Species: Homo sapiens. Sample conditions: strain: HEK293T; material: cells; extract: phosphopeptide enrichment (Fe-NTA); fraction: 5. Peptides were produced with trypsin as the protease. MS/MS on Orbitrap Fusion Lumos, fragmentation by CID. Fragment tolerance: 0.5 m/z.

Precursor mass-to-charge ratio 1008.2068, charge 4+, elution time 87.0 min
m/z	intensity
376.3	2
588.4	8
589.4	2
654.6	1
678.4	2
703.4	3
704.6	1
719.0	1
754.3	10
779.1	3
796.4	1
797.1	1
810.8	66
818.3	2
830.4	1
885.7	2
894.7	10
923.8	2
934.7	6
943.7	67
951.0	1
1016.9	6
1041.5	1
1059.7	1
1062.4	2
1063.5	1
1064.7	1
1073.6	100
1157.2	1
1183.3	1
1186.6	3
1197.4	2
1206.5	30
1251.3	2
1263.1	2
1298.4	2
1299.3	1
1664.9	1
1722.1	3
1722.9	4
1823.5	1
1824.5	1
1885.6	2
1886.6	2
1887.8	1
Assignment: [TMT6plex]-MLPHAPGVQM[Oxidation]QAIPEDAIPEES[Phospho]GDEDEDDPDK[TMT6plex]
Assignment confidence: low
Runners-up: [TMT6plex]-M[Oxidation]LPHAPGVQMQAIPEDAIPEES[Phospho]GDEDEDDPDK[TMT6plex] (low)
Same sequence; the site is what is uncertain.
Peak labels under the best match:
376.3	2	?
588.4	8	y3
589.4	2	y3 M+1
654.6	1	?
678.4	2	?
703.4	3	y4
704.6	1	?
719.0	1	?
754.3	10	b12 2+
779.1	3	?
796.4	1	?
797.1	1	?
810.8	66	b13 2+
818.3	2	y5
830.4	1	?
885.7	2	?
894.7	10	y14-H3PO4 2+ or y13 2+
923.8	2	b15 2+
934.7	6	?
943.7	67	y14 2+
951.0	1	?
1016.9	6	b17 2+
1041.5	1	?
1059.7	1	?
1062.4	2	?
1063.5	1	?
1064.7	1	?
1073.6	100	b18 2+
1157.2	1	?
1183.3	1	?
1186.6	3	?
1197.4	2	?
1206.5	30	?
1251.3	2	?
1263.1	2	?
1298.4	2	y21 2+
1299.3	1	?
1664.9	1	?
1722.1	3	?
1722.9	4	?
1823.5	1	?
1824.5	1	?
1885.6	2	?
1886.6	2	?
1887.8	1	?